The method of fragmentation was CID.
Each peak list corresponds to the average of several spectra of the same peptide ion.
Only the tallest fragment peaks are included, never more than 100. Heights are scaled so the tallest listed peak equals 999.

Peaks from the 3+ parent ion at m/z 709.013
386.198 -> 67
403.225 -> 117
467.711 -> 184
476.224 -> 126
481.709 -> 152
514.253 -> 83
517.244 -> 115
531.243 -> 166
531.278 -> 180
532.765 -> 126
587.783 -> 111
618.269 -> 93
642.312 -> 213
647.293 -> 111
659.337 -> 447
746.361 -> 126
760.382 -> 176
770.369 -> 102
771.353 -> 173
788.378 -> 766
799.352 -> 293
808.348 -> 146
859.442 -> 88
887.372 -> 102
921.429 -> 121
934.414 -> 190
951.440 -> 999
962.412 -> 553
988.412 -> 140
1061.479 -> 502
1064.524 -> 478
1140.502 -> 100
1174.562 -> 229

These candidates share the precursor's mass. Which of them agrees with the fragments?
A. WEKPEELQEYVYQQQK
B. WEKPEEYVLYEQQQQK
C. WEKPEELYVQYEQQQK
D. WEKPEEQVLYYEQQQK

B. For the b and y ions, the match counts are 3 for A, 15 for B, 7 for C and 3 for D.

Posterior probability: 0.99
Annotation:
y7	951.44
y6	788.38
b7	962.41
b8	1061.48
y8	1064.52
y5	659.34
b6	799.35
b9	1174.56
y5-17	642.31
y7-17	934.41
y7-17^2	467.71
y4	531.28
y6-17	771.35
b8^2	531.24
b7^2	481.71
y7^2	476.22
y8^2	532.77
y3	403.23
b9^2	587.78
y6-18	770.37
internal-PEEYV	618.27
y4-17	514.25
y3-17	386.20